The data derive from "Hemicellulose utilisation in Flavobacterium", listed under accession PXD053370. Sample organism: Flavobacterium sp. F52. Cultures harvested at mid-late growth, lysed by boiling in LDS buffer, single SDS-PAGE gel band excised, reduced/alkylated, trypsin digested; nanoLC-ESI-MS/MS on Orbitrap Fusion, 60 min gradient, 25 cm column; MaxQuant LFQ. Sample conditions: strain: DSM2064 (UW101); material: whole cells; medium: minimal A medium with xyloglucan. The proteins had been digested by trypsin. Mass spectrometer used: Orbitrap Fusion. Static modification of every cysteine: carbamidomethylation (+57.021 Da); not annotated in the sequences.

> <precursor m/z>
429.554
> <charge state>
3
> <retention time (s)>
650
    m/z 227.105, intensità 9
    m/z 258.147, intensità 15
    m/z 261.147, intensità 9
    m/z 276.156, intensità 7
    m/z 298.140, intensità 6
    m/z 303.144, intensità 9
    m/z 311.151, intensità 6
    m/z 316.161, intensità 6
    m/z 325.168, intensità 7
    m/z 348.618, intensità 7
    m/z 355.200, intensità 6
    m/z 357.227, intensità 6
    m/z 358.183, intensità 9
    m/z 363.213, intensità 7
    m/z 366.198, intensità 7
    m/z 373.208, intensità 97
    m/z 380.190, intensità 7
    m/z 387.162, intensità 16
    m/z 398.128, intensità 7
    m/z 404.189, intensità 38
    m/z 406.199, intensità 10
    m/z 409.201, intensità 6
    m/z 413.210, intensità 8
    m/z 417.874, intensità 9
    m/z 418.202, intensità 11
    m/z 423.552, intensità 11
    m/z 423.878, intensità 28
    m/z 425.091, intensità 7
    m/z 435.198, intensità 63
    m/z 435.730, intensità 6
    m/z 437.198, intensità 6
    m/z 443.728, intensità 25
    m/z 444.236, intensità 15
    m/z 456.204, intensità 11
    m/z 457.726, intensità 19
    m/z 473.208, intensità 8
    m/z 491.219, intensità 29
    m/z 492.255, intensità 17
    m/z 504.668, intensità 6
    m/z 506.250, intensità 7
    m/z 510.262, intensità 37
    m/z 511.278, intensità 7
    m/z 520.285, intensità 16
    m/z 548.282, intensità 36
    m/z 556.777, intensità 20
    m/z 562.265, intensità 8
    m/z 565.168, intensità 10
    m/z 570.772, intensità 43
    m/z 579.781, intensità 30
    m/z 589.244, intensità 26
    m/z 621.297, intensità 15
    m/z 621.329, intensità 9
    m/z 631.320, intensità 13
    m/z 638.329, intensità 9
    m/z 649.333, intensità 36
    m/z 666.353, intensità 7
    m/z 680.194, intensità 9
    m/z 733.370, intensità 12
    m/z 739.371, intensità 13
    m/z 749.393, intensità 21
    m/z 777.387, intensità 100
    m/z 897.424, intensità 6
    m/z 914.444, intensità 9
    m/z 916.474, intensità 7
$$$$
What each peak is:
276.16 → y2
373.21 → y3
510.26 → y4
638.33 → y5
739.37 → y6
435.20 → b3
548.28 → b4
649.33 → b5
325.17 → b5^2
777.39 → b6
914.44 → b7
457.73 → b7^2
506.25 → b8^2
570.77 → b9^2
258.15 → y2-H2O
355.20 → y3-H2O
492.26 → y4-H2O
621.30 → y5-NH3
311.15 → y5-NH3^2
303.14 → b2-NH3
631.32 → b5-H2O
316.16 → b5-H2O^2
380.19 → b6-H2O^2
897.42 → b7-NH3
562.27 → b9-NH3^2
520.29 → a4
749.39 → a6
423.55 → prec-H2O^3
423.88 → prec-NH3^3
Candidate sequences:
1) YRDITQHPEK - 99%
Modifications: none
Theoretical neutral mass: 1285.6415 Da
Backbone bonds with an ion: 7 of 9
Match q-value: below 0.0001
Neutral mass: 1285.640 Da
Order not shown by the fragments: Y1-D3